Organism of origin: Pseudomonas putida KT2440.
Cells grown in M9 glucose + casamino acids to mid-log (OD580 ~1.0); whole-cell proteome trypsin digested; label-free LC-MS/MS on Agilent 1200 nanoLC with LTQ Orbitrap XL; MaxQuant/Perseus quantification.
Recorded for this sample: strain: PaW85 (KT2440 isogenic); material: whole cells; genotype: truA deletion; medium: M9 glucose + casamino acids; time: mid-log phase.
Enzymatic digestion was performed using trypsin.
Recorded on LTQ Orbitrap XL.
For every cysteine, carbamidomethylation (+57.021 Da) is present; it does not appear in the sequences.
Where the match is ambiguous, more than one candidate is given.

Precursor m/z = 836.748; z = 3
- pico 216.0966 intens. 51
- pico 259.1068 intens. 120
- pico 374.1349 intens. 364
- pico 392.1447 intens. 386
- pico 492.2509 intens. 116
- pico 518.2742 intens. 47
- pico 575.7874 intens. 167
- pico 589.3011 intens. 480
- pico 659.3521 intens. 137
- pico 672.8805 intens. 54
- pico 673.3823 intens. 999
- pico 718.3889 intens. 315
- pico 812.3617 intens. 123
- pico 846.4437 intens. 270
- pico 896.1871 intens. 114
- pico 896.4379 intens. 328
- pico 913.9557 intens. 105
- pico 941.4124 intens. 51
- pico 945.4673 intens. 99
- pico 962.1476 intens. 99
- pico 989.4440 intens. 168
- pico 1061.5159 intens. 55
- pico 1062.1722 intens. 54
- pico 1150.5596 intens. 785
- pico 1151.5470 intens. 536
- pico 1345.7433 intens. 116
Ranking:
- QGGAHEVFYISGGFLEVQPN[Deamidated]MVK 0.50
Matched peaks:
ion	m/z
y4	492.2509
y5	589.3011
b17 2+	896.4379
y8	945.4673
b9	989.4440